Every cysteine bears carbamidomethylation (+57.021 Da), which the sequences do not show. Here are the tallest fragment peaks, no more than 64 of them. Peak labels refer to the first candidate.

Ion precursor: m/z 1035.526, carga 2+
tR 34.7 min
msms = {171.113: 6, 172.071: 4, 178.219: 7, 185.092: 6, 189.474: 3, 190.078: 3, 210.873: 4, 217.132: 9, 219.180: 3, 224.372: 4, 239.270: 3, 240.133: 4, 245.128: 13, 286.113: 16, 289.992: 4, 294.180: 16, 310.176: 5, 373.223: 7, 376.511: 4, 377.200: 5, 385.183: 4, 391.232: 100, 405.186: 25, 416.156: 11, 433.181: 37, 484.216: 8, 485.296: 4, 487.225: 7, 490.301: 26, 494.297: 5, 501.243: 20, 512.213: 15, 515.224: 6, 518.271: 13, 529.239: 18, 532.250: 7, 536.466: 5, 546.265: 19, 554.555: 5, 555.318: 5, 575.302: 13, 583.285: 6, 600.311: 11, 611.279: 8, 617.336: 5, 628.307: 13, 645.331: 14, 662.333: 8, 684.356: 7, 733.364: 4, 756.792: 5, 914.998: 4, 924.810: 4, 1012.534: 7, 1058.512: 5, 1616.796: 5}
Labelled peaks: b2 (185.092), y2 (310.176), y4 (494.297), b5 (555.318), b6 (684.356), y9 (1012.534), b9 (1058.512)
Call: [+42.0106]-AALKEEM[+15.9949]QVGINAYALYK, probability 35%
Neutral mass: 2069.037 Da

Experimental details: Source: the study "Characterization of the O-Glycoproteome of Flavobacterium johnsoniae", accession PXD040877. organism=Flavobacterium johnsoniae UW101. The sample: strain: UW101; material: soluble fraction; extract: SDS-PAGE gel bands, trypsin digest. Peptides were generated by digestion with trypsin. Recorded on Orbitrap Fusion Lumos.